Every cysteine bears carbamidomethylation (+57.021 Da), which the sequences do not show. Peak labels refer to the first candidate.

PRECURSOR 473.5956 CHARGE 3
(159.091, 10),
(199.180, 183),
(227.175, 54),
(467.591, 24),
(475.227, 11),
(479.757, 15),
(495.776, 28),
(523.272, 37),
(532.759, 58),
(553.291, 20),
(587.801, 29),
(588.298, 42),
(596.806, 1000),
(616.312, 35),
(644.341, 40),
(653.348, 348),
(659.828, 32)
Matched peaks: 495.776: y8++, 553.291: y9++ +D, 596.806: y10++ +S, 653.348: y11++ +L, 227.175: b2+ +LL, 587.801: y10-H2O++, 588.298: y10-NH3++, 644.341: y11-H2O++, 199.180: a2+, 467.591: precursor-H2O+++
Best candidate: LLSDRFSAERPK 0.90
Chemical formula: C62H103N19O19
Calculated monoisotopic mass: 1417.7678 Da
Share of listed intensity explained: 90%
Stretches of unproven order: R5-K12

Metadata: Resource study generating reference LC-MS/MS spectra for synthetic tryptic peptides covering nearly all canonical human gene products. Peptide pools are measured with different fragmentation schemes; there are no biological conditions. The sample: run type: standard. Acquired with HCD fragmentation. The peptides are synthetic standards.